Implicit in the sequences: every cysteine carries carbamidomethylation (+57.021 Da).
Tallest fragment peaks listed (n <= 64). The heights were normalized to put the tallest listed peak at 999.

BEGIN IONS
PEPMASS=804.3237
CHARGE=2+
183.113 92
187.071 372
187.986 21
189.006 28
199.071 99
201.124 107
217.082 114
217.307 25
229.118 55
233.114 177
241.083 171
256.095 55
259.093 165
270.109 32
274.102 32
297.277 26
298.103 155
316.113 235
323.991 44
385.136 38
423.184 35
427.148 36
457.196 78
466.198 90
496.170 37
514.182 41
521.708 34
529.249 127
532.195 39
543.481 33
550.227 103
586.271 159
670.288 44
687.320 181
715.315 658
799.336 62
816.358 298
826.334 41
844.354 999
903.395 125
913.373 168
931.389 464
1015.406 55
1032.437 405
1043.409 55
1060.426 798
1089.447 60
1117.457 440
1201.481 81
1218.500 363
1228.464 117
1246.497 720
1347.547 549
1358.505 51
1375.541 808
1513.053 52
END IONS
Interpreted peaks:
233.114: y2+ +VD
529.249: b7+
586.271: b8+ +G
715.315: b9+ +E
844.354: b10+ +E
931.389: b11+ +S
466.198: b11++
1060.426: b12+ +E
1117.457: b13+ +G
1246.497: b14+ +E
1375.541: b15+ +E
913.373: b11-H2O+
457.196: b11-H2O++
1043.409: b12-NH3+
550.227: b13-H2O++
1358.505: b15-NH3+
687.320: a9+
816.358: a10+
903.395: a11+
1032.437: a12+
1218.500: a14+
1347.547: a15+
187.071: int. GE
199.071: int. ES-H2O
201.124: int. EV-CO
217.082: int. ES
229.118: int. EV
241.083: int. EE-H2O
256.095: int. SEG-H2O
259.093: int. EE
274.102: int. SEG
298.103: int. GEE-H2O
316.113: int. GEE
Possible identities:
- RGGGSGGGEESEGEEVD (confident, 99%)
Modified residues: none; Molecular formula: C60H94N20O32; Error: -0.9 ppm; Share of listed intensity explained: 90%; Bond coverage: 9 of 16; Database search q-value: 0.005; Observed mass: 1606.633 Da; Termini: one end was not made by the enzyme

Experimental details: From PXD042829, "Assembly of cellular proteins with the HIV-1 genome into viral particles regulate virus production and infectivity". The sample comes from Homo sapiens. Recorded for this sample: strain: Jurkat Flp-In T-REx; material: GFP-trap immunoprecipitate from cell lysate. Peptides were produced with trypsin as the protease. Mass spectrometer used: Q Exactive. Fragments with a clear isotope pattern were recalculated as singly charged ions.